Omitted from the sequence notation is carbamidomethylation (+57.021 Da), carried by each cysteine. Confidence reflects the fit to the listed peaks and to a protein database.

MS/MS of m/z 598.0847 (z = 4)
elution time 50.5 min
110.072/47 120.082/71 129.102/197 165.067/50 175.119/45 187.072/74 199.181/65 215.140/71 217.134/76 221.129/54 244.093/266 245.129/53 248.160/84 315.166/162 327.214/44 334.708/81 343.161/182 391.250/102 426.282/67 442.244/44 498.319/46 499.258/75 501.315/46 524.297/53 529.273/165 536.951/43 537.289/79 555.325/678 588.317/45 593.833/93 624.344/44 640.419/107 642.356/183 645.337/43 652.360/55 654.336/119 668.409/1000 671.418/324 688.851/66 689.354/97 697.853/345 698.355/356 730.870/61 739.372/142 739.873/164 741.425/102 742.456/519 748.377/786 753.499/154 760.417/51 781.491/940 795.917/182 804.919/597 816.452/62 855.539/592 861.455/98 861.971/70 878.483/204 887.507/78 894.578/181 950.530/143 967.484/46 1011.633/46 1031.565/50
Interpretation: RGIVELLLTSDGEKHVLSGHTK (0.99)
PTMs: none | Calculated mass: 2388.3125 Da | Error: -1.2 ppm | Backbone bonds with an ion: 14 of 21 | From protein: Beta-galactosidase-1-like protein 3 (GLB1L3, Q8NCI6) | Residues: 248-269 | Species: Homo sapiens | Residues whose order the peaks leave open: R1-I3, D11-K14, G19-H20, T21-K22
Annotation:
248.160	y2
442.244	y4
529.273	y5
642.356	y6
741.425	y7
878.483	y8
654.336	y12 2+
697.853	y13 2+
748.377	y14 2+
499.258	y14 3+
804.919	y15 2+
536.951	y15 3+
861.455	y16 2+
327.214	b3
426.282	b4
555.325	b5
668.409	b6
334.708	b6 2+
781.491	b7
391.250	b7 2+
894.578	b8
498.319	b9 2+
129.102	y1-H2O
624.344	y6-H2O
588.317	y11-NH3 2+
645.337	y12-H2O 2+
688.851	y13-H2O 2+
739.372	y14-H2O 2+
795.917	y15-H2O 2+
753.499	a7
593.833	precursor-NH3 4+
187.072	int(GE)
215.140	int(LT)
315.166	int(GEK)
110.072	imm(H)
537.289	y15 3+ M+1
689.354	y13-H2O 2+ M+1
698.355	y13 2+ M+1
739.873	y14-H2O 2+ M+1

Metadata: This one is from Homo sapiens. Protease used: trypsin. Fragmentation technique: HCD.